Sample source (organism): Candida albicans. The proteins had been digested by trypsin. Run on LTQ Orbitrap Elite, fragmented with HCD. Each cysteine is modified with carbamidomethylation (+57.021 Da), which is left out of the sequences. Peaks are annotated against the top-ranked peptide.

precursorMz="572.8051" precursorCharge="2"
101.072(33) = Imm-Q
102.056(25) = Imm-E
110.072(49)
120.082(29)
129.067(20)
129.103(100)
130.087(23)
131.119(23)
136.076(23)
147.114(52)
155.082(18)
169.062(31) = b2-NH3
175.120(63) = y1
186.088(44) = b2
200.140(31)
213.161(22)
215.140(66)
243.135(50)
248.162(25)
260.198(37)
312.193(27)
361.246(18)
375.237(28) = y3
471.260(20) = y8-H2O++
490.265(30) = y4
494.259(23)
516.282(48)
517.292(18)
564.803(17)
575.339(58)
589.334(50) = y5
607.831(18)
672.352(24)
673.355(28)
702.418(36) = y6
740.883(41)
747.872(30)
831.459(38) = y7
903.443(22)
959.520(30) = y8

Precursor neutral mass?
1143.596 Da, from (m/z − 1.00728) × 2.

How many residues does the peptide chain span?
Residue count: 10.

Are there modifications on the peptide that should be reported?
No modification to report.

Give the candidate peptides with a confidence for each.
GQQEIVDTVR, probability 99%